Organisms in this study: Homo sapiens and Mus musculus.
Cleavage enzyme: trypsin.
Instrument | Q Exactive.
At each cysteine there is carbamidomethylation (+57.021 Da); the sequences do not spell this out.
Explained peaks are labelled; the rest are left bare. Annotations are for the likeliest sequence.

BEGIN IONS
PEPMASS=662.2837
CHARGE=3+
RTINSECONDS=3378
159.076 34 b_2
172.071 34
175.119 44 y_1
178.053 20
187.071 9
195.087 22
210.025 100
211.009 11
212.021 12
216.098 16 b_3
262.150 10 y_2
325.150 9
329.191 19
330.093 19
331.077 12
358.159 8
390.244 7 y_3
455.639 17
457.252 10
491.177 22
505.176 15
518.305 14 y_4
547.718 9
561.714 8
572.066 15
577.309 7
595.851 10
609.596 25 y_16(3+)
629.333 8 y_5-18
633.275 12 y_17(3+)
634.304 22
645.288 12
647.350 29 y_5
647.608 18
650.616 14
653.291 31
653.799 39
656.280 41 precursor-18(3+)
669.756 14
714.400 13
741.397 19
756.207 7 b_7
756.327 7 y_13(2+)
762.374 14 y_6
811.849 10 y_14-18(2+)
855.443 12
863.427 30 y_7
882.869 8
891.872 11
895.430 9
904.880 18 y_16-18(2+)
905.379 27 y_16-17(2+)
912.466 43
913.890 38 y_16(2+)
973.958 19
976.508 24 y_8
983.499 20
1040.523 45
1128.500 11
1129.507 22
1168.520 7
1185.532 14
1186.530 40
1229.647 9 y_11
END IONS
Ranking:
- SAGEEEDGPVLTDEQKSR with a calcium ion in place of two protons (+37.947 Da); the site is not settled, probability 90%
Source protein: ADP-ribosylation factor-like protein 6-interacting protein 4 (ARL6IP4, Q66PJ3)
Protein's organism: Homo sapiens
Measured neutral mass: 1983.829 Da